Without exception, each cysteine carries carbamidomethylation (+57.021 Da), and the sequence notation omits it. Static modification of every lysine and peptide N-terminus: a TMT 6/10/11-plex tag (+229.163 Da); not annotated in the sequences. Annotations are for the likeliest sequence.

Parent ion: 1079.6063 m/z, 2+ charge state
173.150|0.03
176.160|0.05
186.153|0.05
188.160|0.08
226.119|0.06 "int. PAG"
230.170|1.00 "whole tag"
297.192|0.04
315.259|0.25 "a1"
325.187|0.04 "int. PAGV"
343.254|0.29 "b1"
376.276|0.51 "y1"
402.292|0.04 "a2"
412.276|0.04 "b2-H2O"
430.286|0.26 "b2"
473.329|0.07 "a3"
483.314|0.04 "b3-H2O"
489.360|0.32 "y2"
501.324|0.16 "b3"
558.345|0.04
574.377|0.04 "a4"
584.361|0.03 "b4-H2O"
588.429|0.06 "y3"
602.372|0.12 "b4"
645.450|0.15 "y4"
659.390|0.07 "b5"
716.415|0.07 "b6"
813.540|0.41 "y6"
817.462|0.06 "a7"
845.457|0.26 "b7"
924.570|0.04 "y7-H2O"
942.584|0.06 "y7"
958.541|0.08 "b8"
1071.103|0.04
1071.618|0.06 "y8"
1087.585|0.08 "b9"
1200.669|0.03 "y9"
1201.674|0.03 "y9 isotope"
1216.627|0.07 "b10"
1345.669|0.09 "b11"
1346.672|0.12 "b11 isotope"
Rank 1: ISATGGEIEEEPAGVLK
Confidence in the match: very high, 99%
Modifications: only the fixed ones; Molecular formula: C89[13C]8H162N20[15N]2O32; Precursor mass error: +2.1 ppm; Matched intensity: 94%; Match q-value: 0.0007; Source protein: Dysferlin (Dysf, Q9ESD7); Residues: 487-503; Stretches of unproven order: P12-A13

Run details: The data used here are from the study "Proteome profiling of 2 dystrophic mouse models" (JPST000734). The sample was prepared from Mus musculus. Experimental condition: strain: C57BL/6 background; material: tibialis anterior muscle; health: mixed: healthy and Duchenne muscular dystrophy models; time: 16 weeks of age; multiplexed genotypes: wild type, mdx, mdx52 (3 mice each); fraction: IEF fraction 29. The sample was digested using trypsin. MS/MS on Q Exactive, fragmentation by HCD.